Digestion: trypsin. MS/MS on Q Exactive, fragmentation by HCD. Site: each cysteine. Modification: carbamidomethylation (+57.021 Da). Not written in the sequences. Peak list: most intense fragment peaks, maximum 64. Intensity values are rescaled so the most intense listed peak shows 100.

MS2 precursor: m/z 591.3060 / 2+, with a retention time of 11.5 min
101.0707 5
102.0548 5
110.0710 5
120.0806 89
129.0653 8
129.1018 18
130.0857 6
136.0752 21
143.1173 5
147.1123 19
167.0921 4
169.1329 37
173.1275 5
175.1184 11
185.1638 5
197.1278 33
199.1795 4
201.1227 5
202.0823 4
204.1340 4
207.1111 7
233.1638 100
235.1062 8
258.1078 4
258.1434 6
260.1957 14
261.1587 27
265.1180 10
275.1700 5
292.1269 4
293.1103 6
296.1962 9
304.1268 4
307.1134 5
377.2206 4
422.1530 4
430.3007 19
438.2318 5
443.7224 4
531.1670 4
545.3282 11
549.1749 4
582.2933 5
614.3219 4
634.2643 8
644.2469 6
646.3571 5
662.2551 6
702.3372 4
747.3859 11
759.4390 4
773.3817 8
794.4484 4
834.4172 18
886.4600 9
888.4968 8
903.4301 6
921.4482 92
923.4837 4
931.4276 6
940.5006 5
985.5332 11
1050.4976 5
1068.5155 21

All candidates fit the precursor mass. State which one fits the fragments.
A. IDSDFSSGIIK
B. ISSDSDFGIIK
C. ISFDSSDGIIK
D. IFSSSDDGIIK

D, that is, IFSSSDDGIIK. Counting the matched b and y ions gives 4 for A, 5 for B, 7 for C and 9 for D.

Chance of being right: 99%
Assigned peaks: 120.08 -> imm. F, 129.10 -> y1-H2O, 130.09 -> y1-NH3, 147.11 -> y1, 207.11 -> internal FS-CO, 233.16 -> a2, 235.11 -> internal FS, 260.20 -> y2, 261.16 -> b2, 430.30 -> y4, 545.33 -> y5, 582.29 -> precursor-H2O++, 747.39 -> y7, 834.42 -> y8, 903.43 -> y9-H2O, 921.45 -> y9, 1050.50 -> y10-H2O, 1068.52 -> y10